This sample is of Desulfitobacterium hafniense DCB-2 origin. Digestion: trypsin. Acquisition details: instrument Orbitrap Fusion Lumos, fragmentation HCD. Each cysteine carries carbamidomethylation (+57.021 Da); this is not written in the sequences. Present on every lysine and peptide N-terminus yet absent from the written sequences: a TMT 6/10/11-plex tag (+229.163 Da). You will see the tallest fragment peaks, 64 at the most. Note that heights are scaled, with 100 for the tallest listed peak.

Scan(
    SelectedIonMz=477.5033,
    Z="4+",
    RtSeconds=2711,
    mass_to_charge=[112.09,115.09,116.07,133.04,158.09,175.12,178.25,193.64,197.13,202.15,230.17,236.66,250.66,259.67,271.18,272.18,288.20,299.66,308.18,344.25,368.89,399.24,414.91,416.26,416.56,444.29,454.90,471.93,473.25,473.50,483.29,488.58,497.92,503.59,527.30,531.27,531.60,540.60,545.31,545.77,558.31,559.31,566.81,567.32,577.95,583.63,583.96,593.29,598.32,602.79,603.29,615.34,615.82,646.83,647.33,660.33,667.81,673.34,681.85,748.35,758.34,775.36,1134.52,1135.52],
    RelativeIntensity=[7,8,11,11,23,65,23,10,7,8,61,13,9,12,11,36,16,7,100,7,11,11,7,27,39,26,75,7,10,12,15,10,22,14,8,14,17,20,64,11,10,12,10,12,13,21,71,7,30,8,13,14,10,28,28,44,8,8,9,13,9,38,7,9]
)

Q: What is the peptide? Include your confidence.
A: RNDCKDDEQLR (99%)

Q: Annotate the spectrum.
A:
112.09: imm(R-NH3)
133.04: imm(C(cam))
158.09: y1-NH3
175.12: y1
193.64: b1++
230.17: whole tag
250.66: b2++
271.18: y2-NH3
288.20: y2
299.66: b3-NH3++
308.18: b3++
399.24: y3-NH3
416.26: y3
416.56: b6+++
454.90: b7+++
473.25: p-NH3++++
473.50: p-NH3++++ isotope
483.29: b2-NH3
497.92: b8+++
527.30: y4-H2O
540.60: b9+++
545.31: y4
558.31: b5-NH3++
598.32: b3-NH3
615.34: b3
615.82: b6-NH3++
646.83: y8++
647.33: y8++ isotope
660.33: y5
673.34: b7-NH3++
681.85: b7++
748.35: internal-DCKD
758.34: b4-NH3

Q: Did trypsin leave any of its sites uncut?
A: 2, namely after R1 and K5.

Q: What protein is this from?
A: Phosphatidylglycerol lysyltransferase C-terminal domain-containing protein (Dhaf_2382, B8FTH7), residues 177 to 187.

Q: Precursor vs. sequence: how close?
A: Calc. m/z 477.5006, error +5.7 ppm.